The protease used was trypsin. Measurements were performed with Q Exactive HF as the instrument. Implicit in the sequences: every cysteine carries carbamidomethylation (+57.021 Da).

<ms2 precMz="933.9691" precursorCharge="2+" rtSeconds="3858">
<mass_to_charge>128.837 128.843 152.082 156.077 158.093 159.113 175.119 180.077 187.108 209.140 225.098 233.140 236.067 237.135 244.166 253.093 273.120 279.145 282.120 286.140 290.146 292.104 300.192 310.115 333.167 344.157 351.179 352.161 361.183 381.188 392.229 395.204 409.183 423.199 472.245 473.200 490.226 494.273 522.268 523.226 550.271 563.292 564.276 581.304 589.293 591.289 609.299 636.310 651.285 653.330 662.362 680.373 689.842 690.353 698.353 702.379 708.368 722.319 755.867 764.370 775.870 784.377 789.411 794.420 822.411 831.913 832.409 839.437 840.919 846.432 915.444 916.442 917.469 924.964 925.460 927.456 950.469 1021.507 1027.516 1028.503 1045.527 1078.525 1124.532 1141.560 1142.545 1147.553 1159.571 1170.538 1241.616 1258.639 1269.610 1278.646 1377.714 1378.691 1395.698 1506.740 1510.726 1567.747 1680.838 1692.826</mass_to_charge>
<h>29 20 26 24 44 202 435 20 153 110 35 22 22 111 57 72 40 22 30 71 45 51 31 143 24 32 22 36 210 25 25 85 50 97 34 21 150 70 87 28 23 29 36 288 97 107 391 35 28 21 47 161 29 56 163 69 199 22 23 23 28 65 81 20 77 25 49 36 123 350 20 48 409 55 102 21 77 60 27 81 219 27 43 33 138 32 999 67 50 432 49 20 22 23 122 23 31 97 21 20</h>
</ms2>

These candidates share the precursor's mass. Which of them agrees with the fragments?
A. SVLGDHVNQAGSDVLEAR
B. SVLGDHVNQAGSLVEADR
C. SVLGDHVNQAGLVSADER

Select B (SVLGDHVNQAGSLVEADR).

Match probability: 99%
Peak labels: 158.093 is y1-NH3, 159.113 is a2, 175.119 is y1, 187.108 is b2, 209.140 is int(HV-CO), 225.098 is int(DH-CO), 237.135 is int(HV), 253.093 is int(DH), 273.120 is y2-NH3, 286.140 is int(LGD), 290.146 is y2, 300.192 is b3, 310.115 is int(GDH), 344.157 is y3-NH3, 351.179 is int(HVN), 352.161 is int(DHV), 361.183 is y3, 409.183 is int(GDHV), 423.199 is int(LGDH), 472.245 is b5, 473.200 is y4-NH3, 490.226 is y4, 581.304 is a6, 589.293 is y5, 591.289 is b6-H2O, 609.299 is b6, 680.373 is a7, 689.842 is y13-NH3++, 690.353 is b7-H2O, 698.353 is y13++, 702.379 is y6, 708.368 is b7, 755.867 is y14++, 775.870 is y15-NH3++, 784.377 is y15++, 789.411 is y7, 794.420 is a8, 822.411 is b8, 831.913 is y16-H2O++, 832.409 is y16-NH3++, 840.919 is y16++, 846.432 is y8, 917.469 is y9, 924.964 is precursor-H2O++, 925.460 is precursor-NH3++, 950.469 is b9, 1021.507 is b10, 1027.516 is y10-H2O, 1028.503 is y10-NH3, 1045.527 is y10, 1078.525 is b11, 1141.560 is y11-H2O, 1142.545 is y11-NH3, 1147.553 is b12-H2O, 1159.571 is y11, 1241.616 is y12-NH3, 1258.639 is y12, 1278.646 is b13, 1377.714 is b14, 1395.698 is y13, 1510.726 is y14, 1567.747 is y15, 1680.838 is y16, 1692.826 is b17